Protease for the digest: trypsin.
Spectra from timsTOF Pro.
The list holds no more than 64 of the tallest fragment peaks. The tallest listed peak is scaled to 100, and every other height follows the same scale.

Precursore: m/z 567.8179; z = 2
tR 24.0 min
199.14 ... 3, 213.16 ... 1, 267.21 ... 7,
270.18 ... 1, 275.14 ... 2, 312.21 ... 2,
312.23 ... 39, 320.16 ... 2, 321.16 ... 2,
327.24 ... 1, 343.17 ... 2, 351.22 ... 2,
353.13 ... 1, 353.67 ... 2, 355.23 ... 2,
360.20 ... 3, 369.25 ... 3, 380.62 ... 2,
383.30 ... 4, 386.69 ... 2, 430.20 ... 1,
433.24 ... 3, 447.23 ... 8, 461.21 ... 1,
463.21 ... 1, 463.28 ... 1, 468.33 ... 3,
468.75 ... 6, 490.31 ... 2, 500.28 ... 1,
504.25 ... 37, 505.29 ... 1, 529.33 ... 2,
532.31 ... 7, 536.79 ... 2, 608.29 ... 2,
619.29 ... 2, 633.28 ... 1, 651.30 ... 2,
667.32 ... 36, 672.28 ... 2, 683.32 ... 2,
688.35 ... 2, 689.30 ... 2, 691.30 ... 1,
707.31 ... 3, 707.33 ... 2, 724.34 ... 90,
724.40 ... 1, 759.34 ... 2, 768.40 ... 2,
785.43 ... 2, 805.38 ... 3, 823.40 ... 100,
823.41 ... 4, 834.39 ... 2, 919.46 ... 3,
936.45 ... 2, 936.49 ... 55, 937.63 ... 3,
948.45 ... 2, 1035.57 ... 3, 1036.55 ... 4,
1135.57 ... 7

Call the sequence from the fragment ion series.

From precursor m/z 567.8179 and charge 2+, the neutral mass comes to 1133.621 Da.

y-ion ladder, read starting at the C-terminus, from H2O plus a proton (19.018):
y 360.20: +341.18 = an open gap
y 447.23: +87.03 = S
y 504.25: +57.02 = G
y 667.32: +163.07 = Y
y 724.34: +57.02 = G
y 823.40: +99.06 = V
y 936.49: +113.09 = L/I
y 1035.57: +99.08 = V
From: last y ion; to: whole peptide (MH+); difference: 99.06 = V

b-ion ladder, read starting at the N-terminus, from a single proton (1.007):
b2 199.14: +198.13 = possibly V + V
b3 312.23: +113.09 = L/I
b 468.33: +156.10 = perhaps R, or G + V (order unknown)

The steps fix VVLVGYGS[341.18], where a mass stands for residues that they leave open. Each L may be isoleucine.

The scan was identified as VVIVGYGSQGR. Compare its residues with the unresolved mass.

- QGR: calculated 341.181, observed 341.18
Peptide mass: 1133.619 Da (calculated).

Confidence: firm
Assignments: {"360.20": "y(3)", "447.23": "y(4)", "504.25": "y(5)", "667.32": "y(6)", "724.34": "y(7)", "823.40": "y(8)", "936.49": "y(9)", "468.75": "y(9)^2", "1035.57": "y(10)", "199.14": "b(2)", "312.23": "b(3)", "468.33": "b(5)", "343.17": "y(3)-NH3", "430.20": "y(4)-NH3", "707.31": "y(7)-NH3", "353.67": "y(7)-H2O^2", "919.46": "y(9)-NH3", "320.16": "int VGY", "369.25": "int VIVG", "433.24": "int IVGY"}